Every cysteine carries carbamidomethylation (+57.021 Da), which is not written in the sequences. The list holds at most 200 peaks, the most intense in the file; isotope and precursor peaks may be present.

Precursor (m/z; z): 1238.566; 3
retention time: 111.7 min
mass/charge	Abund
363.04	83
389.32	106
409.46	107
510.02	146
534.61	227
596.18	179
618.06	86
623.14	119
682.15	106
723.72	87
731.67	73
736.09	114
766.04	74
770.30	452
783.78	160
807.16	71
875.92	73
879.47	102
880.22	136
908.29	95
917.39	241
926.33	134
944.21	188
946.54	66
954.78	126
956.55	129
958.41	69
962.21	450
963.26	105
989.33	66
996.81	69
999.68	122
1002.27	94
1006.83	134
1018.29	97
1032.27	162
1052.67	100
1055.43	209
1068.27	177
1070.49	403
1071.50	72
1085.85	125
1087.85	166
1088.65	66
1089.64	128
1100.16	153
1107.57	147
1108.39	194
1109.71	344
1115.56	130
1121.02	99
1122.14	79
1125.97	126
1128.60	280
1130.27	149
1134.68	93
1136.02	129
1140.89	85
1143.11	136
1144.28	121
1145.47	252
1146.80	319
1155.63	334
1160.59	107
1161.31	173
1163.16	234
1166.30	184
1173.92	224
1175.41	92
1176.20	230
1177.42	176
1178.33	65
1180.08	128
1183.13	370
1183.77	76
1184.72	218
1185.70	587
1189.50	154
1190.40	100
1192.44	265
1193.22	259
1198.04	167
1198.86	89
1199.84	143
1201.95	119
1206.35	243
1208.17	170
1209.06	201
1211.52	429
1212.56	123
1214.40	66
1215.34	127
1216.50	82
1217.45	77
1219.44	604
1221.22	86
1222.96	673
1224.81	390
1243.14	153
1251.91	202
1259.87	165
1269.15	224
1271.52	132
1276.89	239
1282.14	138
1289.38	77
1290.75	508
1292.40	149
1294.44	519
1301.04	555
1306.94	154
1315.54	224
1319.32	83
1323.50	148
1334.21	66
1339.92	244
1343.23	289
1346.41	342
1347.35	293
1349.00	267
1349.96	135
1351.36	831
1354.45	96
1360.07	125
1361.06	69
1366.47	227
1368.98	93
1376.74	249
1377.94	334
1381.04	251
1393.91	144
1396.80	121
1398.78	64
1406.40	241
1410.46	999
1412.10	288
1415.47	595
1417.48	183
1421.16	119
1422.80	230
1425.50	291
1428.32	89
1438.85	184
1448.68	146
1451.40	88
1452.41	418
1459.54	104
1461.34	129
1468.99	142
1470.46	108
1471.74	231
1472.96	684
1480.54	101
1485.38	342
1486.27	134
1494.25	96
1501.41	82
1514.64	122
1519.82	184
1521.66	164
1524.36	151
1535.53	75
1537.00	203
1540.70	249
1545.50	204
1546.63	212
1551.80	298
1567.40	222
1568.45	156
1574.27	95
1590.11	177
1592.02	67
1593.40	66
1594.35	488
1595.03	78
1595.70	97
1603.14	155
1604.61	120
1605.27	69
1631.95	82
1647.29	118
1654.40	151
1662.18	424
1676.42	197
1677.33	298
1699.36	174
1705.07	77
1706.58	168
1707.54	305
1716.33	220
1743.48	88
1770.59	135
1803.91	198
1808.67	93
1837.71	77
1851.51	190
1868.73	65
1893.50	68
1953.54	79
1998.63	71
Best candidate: FMLN[+0.9840]GALTIGTMDGANVEMAEEAGEENFFIFGMR
ID confidence: 0.35
Lower-ranked matches: FMLNGALTIGTMDGANVEMAEEAGEENFFIFGMR picked at isotope +1 (confidence 0.35); FMLNGALTIGTMDGANVEMAEEAGEEN[+0.9840]FFIFGMR (confidence 0.05); FMLNGALTIGTMDGAN[+0.9840]VEMAEEAGEENFFIFGMR (confidence 0.05); none of these (confidence 0.20)
Precursor neutral mass: 3712.676 Da
Peak labels, assuming the first:
m/z 1472.96: b28^2
m/z 770.30: y6
m/z 962.21: b9
m/z 1662.18: y31^2
m/z 1346.41: y11
m/z 1707.54: b17
m/z 1347.35: y11 iso1
m/z 1376.74: y25^2
m/z 917.39: y7
m/z 1366.47: b13
m/z 1184.72: b23^2
m/z 1546.63: y13
m/z 1676.42: b31^2
m/z 1417.48: y12
m/z 510.02: y4
m/z 623.14: y5
m/z 1160.59: y9
m/z 963.26: b9 iso1
m/z 363.04: y3
m/z 1595.03: y30-H2O^2
m/z 1289.38: y10

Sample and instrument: Protease: trypsin. The fragments were produced by CID. Fragments were measured at unit resolution, so match them within 0.5 m/z.